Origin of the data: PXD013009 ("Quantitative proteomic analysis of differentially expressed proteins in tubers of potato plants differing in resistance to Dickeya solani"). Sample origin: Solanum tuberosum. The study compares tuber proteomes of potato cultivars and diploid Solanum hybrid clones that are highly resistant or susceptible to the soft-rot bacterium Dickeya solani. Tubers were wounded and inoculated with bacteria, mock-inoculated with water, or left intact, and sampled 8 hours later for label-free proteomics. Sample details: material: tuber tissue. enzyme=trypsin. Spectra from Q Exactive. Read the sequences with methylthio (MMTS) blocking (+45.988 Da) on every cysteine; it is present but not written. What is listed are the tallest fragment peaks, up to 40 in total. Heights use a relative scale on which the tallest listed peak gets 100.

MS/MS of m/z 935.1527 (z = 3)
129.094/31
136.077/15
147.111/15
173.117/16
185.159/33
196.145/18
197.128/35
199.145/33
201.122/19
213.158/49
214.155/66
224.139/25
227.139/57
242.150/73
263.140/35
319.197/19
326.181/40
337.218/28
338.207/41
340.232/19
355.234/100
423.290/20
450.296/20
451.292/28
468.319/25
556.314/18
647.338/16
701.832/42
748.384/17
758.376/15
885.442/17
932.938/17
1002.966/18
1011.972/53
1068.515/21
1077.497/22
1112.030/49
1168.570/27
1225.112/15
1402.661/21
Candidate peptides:
1. QLLLLSLGTGTNSEFDKTHTAQETAK [fairly high]
Elemental formula: C121H199N33O43
Calculated monoisotopic mass: 2802.4400 Da
Mass error: -1.3 ppm
Matched intensity: 54%
Backbone bonds with an ion: 12 of 25
Stretches of unproven order: Q1-L2, G8-T9, G10-T18, A21-E23, T24-A25
Fragment assignments:
| m/z | ion |
|---|---|
| 355.234 | b3+ |
| 242.150 | b2+ |
| 214.155 | a2+ |
| 1011.972 | y19++ |
| 1112.030 | y21++ |
| 338.207 | b3-NH3+ |
| 451.292 | b4-NH3+ |
| 1168.570 | y22++ |
| 468.319 | b4+ |
| 224.139 | b2-H2O+ |
| 1068.515 | y20++ |
| 319.197 | y3+ |
| 201.122 | y2-NH3+ |
| 1002.966 | y19-H2O++ |
| 932.938 | y17++ |
| 748.384 | y7+ |
| 885.442 | y8+ |
| 647.338 | y6+ |
| 147.111 | y1+ |
| 1225.112 | y23++ |